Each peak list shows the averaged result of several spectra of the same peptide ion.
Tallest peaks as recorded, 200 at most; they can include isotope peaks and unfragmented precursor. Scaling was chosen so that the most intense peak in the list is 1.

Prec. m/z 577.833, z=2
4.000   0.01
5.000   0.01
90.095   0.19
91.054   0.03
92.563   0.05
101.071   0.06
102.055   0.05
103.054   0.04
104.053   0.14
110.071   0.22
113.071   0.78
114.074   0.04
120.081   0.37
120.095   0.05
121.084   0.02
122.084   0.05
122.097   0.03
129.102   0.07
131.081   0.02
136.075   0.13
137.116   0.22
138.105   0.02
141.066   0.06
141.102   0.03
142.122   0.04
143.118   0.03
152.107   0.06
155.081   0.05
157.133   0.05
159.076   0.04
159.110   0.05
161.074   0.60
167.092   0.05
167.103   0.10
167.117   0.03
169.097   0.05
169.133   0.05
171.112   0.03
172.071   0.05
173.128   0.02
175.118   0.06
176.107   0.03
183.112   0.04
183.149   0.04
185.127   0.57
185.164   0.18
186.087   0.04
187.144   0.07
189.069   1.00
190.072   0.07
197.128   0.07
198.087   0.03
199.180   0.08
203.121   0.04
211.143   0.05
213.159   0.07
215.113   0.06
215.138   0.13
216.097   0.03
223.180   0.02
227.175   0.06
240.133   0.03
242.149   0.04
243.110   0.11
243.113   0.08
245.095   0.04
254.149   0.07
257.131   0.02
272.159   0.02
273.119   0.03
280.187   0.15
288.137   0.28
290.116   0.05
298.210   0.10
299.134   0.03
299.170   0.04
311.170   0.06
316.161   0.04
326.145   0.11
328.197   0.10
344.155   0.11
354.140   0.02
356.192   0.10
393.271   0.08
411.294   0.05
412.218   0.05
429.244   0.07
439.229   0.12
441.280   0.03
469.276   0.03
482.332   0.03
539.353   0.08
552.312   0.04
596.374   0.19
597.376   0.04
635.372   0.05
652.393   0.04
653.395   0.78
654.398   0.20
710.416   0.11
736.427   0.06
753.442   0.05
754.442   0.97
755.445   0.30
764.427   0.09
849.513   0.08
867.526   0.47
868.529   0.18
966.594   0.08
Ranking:
#1 GMVLTGGGALLR(+10.01), 99%
Modified residues: a heavy SILAC label on R12; Elemental formula: C43[13C]6H89N11[15N]4O14S; Calculated monoisotopic mass: 1153.6517 Da; Source protein: Cell shape-determining protein MreB (mreB, P0A9X4); Organism: Escherichia coli; Order not shown by the fragments: G1-M2
Ion assignments: 185.127 y1+ | 298.210 y2+ | 411.294 y3+ | 482.332 y4+ | 539.353 y5+ | 596.374 y6+ | 653.395 y7+ | 754.442 y8+ | 867.526 y9+ | 966.594 y10+ | 189.069 b2+ | 288.137 b3+ | 167.117 y1-H2O+ | 736.427 y8-H2O+ | 849.513 y9-H2O+ | 161.074 a2+ | 131.081 internal TG-CO | 141.066 internal TG-H2O | 159.076 internal TG | 172.071 internal GGG | 185.164 internal VL-CO | 186.087 internal GGA | 187.144 internal LT-CO | 197.128 internal LT-H2O | 198.087 internal TGG-H2O | 199.180 internal LL-CO | 213.159 internal VL | 215.138 internal LT | 216.097 internal TGG | 227.175 internal LL | 242.149 internal GAL | 243.110 internal GGGA | 254.149 internal LTG-H2O | 272.159 internal LTG | 273.119 internal TGGG | 299.170 internal GGAL | 104.053 immonium M | 190.072 b2+ isotope | 597.376 y6+ isotope | 654.398 y7+ isotope | 755.445 y8+ isotope | 868.529 y9+ isotope

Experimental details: The sample originates from Escherichia coli. Fragmentation was done with HCD.